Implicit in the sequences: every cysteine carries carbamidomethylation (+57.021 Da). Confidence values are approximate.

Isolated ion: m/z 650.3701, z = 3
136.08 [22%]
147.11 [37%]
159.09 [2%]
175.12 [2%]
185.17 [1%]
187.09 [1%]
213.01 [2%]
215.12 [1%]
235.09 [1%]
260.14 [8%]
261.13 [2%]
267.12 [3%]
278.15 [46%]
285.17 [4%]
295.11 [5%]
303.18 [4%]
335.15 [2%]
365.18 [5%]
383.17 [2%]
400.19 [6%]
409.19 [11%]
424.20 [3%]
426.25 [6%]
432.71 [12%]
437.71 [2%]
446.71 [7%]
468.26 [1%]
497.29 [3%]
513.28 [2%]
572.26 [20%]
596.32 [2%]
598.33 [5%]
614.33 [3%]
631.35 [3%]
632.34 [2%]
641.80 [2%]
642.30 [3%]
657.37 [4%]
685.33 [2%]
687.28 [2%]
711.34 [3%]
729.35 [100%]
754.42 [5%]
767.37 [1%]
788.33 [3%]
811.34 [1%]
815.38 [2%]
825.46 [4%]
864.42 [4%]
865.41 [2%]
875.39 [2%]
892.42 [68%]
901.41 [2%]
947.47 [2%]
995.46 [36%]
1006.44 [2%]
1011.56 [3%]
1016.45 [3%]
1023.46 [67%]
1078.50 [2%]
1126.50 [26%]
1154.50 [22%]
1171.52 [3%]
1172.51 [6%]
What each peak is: 175.12 y1+ +R, 426.25 y4+ +PPG, 497.29 y5+ +A, 598.33 y6+ +T, 754.42 y8+ +GV, 825.46 y9+ +A, 468.26 b5+, 1011.56 b10+
Likeliest peptide: GPNAKPVISFIAGVTAPPGR
Confidence: 0.90
Calculated monoisotopic mass: 1948.0894 Da | Precursor mass error: -0.5 ppm | Intensity explained: 5% | Cleavages seen: 8 of 19 | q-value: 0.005 | Protein match: Succinate--CoA ligase [ADP/GDP-forming] subunit alpha, mitochondrial (DPMN_165369, A0A9D4IWB7) | Measured neutral mass: 1948.088 Da | Order taken from the database: G1-K5, P6-F10, G13-V14, P17-G19

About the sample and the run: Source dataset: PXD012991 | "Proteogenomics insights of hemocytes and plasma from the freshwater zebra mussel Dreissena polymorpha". Species: Dreissena polymorpha. The enzyme used for digestion was trypsin. Spectrometer: Q Exactive.